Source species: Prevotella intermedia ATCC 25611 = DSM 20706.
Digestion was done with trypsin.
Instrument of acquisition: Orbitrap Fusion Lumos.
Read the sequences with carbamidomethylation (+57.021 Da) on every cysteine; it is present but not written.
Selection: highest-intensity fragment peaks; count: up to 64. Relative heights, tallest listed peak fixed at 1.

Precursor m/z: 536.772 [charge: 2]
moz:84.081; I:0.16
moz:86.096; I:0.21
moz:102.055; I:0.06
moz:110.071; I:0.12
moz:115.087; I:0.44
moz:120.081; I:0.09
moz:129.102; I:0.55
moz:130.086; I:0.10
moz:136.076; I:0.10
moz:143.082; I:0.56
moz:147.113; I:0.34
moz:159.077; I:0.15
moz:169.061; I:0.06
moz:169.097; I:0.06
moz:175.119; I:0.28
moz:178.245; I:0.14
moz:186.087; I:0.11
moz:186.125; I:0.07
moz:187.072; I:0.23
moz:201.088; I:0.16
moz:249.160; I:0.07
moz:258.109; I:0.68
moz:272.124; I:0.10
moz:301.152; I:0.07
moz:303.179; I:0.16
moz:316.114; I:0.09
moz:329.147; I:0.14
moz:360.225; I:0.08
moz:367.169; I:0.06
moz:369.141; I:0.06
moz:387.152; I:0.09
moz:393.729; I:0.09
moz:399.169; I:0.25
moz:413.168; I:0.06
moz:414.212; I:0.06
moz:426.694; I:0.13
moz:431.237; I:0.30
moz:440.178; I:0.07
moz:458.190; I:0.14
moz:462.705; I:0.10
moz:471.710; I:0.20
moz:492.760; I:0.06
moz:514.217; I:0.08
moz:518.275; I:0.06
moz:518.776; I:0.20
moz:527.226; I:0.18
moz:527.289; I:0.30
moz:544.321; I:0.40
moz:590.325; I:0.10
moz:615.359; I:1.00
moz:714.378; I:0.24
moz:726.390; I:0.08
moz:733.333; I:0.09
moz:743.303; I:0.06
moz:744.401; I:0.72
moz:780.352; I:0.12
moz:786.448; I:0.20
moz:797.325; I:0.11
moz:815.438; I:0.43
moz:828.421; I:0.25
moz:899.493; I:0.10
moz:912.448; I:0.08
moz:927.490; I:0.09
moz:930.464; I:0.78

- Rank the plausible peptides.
  1. AADAEALQQR - confident, 99%

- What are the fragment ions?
  86.096 immonium L/I, 102.055 immonium E, 115.087 a2, 143.082 b2, 159.077 int AD-CO, 175.119 y1, 187.072 int AD, 201.088 int AE, 258.109 b3, 272.124 int AEA, 301.152 a4, 303.179 y2, 316.114 int DAE, 329.147 b4, 387.152 int ADAE, 414.212 y3-NH3, 431.237 y3, 440.178 b5-H2O, 458.190 b5, 544.321 y4, 615.359 y5, 726.390 y6-H2O, 744.401 y6, 815.438 y7, 912.448 y8-H2O, 930.464 y8

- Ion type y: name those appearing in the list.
  y1, y2, y3, y4, y5, y6, y7 and y8.

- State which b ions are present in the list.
  b2, b3, b4 and b5.

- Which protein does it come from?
  OmpH family outer membrane protein (CLI71_11440, A0A2A6ECJ3), residues 119 to 128; it is shared, with other genes numbering 2.